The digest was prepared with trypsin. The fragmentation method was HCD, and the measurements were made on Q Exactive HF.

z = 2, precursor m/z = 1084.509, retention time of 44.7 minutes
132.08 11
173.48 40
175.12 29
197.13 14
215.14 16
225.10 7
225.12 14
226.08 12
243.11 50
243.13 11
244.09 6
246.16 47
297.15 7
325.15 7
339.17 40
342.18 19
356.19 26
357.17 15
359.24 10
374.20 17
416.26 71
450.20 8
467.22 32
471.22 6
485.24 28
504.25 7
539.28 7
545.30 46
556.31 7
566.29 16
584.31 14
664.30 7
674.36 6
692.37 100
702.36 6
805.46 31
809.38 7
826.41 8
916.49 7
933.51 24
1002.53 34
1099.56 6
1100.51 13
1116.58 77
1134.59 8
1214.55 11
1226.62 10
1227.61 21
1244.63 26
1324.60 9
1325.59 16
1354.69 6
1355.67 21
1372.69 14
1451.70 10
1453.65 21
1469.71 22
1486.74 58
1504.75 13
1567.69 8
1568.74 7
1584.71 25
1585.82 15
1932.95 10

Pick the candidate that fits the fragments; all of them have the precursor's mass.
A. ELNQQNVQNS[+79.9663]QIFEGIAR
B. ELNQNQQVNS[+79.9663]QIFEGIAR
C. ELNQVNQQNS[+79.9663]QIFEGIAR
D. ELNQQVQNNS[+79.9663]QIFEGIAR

Candidate C: ELNQVNQQNS[+79.9663]QIFEGIAR.

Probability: 99%
Labelled peaks:
y1	175.12
y2	246.16
y3	359.24
y4	416.26
y5	545.30
y6	692.37
y7	805.46
y8	933.51
y9	1100.51
y10	1214.55
y13	1584.71
b2	243.13
b3	357.17
b4	485.24
b5	584.31
b7	826.41
y6-H2O	674.36
y8-NH3	916.49
y9-H3PO4	1002.53
y10-H3PO4	1116.58
y11-H3PO4	1244.63
y11-H2O	1324.60
y11-NH3	1325.59
y12-H3PO4	1372.69
y12-NH3	1453.65
y13-H3PO4	1486.74
y13-NH3	1567.69
y14-H3PO4	1585.82
b2-H2O	225.12
b3-H2O	339.17
b4-H2O	467.22
b5-H2O	566.29
b7-NH3	809.38
a2	215.14
a5	556.31
NQ internal	243.11
NQV internal	342.18
LNQ internal	356.19